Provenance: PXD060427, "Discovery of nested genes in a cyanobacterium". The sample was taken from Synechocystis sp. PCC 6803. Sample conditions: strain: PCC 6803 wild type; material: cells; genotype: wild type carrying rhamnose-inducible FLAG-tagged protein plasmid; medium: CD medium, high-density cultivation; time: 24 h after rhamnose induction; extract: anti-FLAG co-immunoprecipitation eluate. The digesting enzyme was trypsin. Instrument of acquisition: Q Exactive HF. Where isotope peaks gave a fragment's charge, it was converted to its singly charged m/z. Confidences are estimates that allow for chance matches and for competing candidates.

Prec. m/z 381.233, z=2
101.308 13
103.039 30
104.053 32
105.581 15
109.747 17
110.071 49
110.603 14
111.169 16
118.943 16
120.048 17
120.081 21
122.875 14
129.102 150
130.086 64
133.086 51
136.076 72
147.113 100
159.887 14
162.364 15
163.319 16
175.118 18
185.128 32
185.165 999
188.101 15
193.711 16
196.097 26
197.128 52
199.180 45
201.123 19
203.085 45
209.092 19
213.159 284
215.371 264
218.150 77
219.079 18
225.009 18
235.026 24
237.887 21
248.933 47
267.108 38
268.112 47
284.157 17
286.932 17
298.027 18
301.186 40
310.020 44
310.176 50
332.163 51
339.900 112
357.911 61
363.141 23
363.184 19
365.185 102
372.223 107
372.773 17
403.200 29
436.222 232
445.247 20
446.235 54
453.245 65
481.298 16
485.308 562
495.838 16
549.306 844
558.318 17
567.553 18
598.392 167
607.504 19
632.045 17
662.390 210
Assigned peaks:
147.113  y(1) +K
218.150  y(2) +A
365.185  y(3) +M[+15.9949]
436.222  y(4) +A
549.306  y(5) +L
662.390  y(6) +L
213.159  b(2) +VL
129.102  y(1)-H2O
130.086  y(1)-NH3
201.123  y(2)-NH3
301.186  y(3)-CH4SO
485.308  y(5)-CH4SO
598.392  y(6)-CH4SO
185.165  a(2)
372.223  prec-H2O++
185.128  internal LA
219.079  internal AM[+15.9949]
332.163  internal LAM[+15.9949]
403.200  internal LAM[+15.9949]A
445.247  internal LLAM[+15.9949]
104.053  immonium M
Candidate: VLLAM[+15.9949]AK (confidence 98%)
Formula: C34H64N8O9S; Bond coverage: 6 of 6; Observed mass: 760.451 Da; Order not fixed by the main ion series: none